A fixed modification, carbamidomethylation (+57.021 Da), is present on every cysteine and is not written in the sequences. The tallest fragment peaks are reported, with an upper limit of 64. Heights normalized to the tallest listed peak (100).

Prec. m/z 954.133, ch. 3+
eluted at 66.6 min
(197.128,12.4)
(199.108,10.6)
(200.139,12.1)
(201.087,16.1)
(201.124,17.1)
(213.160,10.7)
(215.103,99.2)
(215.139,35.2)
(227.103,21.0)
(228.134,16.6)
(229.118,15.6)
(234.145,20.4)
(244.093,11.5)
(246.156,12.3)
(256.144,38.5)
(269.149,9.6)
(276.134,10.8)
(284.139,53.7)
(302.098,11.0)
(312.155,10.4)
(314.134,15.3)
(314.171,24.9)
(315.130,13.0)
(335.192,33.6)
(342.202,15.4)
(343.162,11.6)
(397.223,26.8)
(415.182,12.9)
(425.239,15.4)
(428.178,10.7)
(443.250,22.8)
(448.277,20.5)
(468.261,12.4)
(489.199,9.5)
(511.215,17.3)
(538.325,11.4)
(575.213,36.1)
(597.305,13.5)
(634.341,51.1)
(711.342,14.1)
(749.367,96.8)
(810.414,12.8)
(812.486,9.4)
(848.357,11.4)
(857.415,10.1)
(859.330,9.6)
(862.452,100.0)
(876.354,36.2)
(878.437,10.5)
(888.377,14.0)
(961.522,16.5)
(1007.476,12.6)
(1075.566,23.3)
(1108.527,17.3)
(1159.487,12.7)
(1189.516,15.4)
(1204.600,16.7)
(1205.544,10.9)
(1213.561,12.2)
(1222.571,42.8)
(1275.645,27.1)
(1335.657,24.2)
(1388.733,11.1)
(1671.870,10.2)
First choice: DVVPESNM[Oxidation]PGFPWLAENVLDGELTSK - very high
Monoisotopic mass: 2859.3637 Da
Cleavages seen: 15 of 25
Identified fragments: VP internal (197.128), PE-CO internal (199.108), AE internal (201.087), LD-CO internal (201.124), VL internal (213.160), b2 (215.103), LT internal (215.139), PE internal (227.103), LD internal (229.118), y2 (234.145), EN internal (244.093), PW-CO internal (256.144), PW internal (284.139), DGE internal (302.098), PES internal (314.134), b3 (314.171), AEN internal (315.130), y3 (335.192), ENV internal (343.162), PWL internal (397.223), LDGE internal (415.182), VVPE internal (425.239), PESN internal (428.178), y4 (448.277), PWLA internal (468.261), PESNM[Oxidation] internal (575.213), PWLAE internal (597.305), y6 (634.341), PWLAEN internal (711.342), y7 (749.367), y8 (862.452), b8 (888.377), y9 (961.522), y10 (1075.566), b11 (1189.516), y11 (1204.600), b12-CH4SO (1222.571), y12 (1275.645), y13 (1388.733), y15 (1671.870)

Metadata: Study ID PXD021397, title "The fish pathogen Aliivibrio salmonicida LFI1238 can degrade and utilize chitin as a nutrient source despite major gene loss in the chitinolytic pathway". Origin (species): Aliivibrio salmonicida LFI1238. The peptides come from proteins digested with trypsin. Precursors were fragmented using HCD; instrument: Q Exactive.